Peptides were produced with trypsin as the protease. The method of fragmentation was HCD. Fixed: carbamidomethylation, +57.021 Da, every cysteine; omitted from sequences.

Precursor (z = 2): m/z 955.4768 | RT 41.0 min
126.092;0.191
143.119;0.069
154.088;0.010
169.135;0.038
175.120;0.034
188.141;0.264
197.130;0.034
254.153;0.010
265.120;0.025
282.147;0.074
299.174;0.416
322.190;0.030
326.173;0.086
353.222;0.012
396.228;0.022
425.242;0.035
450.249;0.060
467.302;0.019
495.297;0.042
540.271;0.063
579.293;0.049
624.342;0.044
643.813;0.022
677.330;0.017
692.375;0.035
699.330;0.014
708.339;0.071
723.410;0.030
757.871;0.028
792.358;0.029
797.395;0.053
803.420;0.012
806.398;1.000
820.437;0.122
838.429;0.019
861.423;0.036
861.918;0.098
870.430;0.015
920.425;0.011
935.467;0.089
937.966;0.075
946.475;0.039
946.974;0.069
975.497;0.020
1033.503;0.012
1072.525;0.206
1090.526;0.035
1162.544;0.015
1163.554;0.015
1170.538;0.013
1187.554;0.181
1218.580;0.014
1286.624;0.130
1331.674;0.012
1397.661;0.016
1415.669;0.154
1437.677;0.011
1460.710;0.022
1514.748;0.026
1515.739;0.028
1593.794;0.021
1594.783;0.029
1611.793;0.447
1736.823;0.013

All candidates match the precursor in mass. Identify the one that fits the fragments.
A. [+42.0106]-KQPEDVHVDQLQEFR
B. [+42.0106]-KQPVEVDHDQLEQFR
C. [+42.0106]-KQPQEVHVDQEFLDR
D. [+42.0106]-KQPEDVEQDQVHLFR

[+42.0106]-KQPVEVDHDQLEQFR, candidate B.

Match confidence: 98%
Fragment annotation:
806.398,y13++
1611.793,y13
299.174,b2
1072.525,y8
1187.554,y9
1415.669,y11
1286.624,y10
820.437,y6
861.918,y14-NH3++
935.467,y7
326.173,internal PVE
282.147,b2-NH3
708.339,y11++
946.974,precursor-NH3++
143.119,a1
540.271,internal PVEVD
450.249,y3
797.395,y13-H2O++
579.293,y4
624.342,b5
495.297,b4
946.475,precursor-H2O++
169.135,internal PV-CO
861.423,y14-H2O++
425.242,internal PVEV
692.375,y5
1090.526,b9
197.130,internal PV
175.120,y1
723.410,b6
322.190,y2
757.871,y12++
1515.739,y12 isotope
1514.748,y12
643.813,y10++
1460.710,b12
396.228,b3
975.497,b8
467.302,a4
838.429,b7
677.330,internal PVEVDH
1397.661,y11-H2O
870.430,y14++
1218.580,b10
699.330,y11-H2O++
1170.538,y9-NH3
1331.674,b11